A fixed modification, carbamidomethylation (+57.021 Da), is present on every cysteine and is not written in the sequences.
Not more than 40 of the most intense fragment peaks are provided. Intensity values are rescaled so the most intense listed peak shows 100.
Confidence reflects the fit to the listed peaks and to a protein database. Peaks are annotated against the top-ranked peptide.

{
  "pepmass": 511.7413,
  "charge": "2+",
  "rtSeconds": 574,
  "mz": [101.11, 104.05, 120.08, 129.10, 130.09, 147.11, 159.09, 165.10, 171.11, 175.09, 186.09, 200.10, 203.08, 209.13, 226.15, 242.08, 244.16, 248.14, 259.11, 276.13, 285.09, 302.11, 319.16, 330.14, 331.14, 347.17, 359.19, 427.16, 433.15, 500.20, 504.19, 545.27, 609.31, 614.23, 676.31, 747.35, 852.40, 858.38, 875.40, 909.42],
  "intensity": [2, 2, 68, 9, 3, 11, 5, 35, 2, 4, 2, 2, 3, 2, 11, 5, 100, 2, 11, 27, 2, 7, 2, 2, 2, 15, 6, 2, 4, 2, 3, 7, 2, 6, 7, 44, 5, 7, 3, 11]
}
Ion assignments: y2 (244.16) | Imm-F (120.08) | y6 (747.35) | b2 (276.13) | b3 (347.17) | y1 (147.11) | y2-H2O (226.15) | b2-NH3 (259.11) | y1-H2O (129.10) | y5 (676.31) | y4 (545.27) | y7-NH3 (858.38) | int. WD (302.11) | y3 (359.19) | Imm-W (159.09) | int. MWD (433.15) | int. AM-CO (175.09) | int. AMWD (504.19) | int. AM (203.08) | y7 (875.40) | y1-NH3 (130.09) | int. QAM (331.14) | b3-NH3 (330.14) | int. QA (200.10) | a2 (248.14) | Imm-M (104.05) | Imm-K (101.11)
Sequence: FQAMWDPK
Assignment confidence: 99%
Error: -1.1 ppm; Backbone bonds with an ion: 7 of 7; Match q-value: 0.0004; Measured neutral mass: 1021.468 Da; Residues the ladder does not order: none

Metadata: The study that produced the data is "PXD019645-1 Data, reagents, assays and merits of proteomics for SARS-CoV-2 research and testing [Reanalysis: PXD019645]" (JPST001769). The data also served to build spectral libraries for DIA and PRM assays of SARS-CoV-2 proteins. Proteins were cut into peptides with trypsin. The mass spectrometer used for acquisition was Orbitrap Fusion Lumos.